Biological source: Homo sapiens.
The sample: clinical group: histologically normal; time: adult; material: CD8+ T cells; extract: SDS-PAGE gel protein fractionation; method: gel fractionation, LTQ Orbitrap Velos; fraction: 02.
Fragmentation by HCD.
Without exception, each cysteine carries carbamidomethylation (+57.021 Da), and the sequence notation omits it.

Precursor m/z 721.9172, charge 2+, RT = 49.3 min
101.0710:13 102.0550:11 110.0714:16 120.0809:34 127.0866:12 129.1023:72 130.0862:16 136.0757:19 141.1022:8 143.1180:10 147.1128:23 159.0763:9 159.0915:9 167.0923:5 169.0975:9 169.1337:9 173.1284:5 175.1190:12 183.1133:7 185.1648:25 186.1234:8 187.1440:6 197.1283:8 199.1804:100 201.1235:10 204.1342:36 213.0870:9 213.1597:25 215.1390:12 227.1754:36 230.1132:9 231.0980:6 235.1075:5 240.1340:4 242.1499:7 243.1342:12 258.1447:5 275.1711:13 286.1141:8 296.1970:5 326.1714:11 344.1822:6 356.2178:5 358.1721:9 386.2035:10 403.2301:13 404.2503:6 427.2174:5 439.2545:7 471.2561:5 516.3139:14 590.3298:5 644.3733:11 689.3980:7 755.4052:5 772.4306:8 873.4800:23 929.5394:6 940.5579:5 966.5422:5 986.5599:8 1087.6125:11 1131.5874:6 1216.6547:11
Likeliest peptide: IIETLTQQLQAKG
Certainty: 0.99
Next best: none found
PTMs: none | Molecular formula: C63H111N17O21 | Calculated mass: 1441.8140 Da | Matched intensity: 45% | Residues whose order the peaks leave open: K12-G13
Fragment annotation: 101.0710 imm. Q, 102.0550 imm. E, 186.1234 y2-H2O, 199.1804 a2, 204.1342 y2, 227.1754 b2, 258.1447 y3-NH3, 275.1711 y3, 326.1714 int(IET-H2O), 344.1822 int(IET), 356.2178 b3, 358.1721 int(TQQ), 386.2035 y4-NH3, 403.2301 y4, 439.2545 b4-H2O, 471.2561 int(LTQQ), 516.3139 y5, 644.3733 y6, 755.4052 y7-NH3, 772.4306 y7, 873.4800 y8, 986.5599 y9, 1087.6125 y10, 1216.6547 y11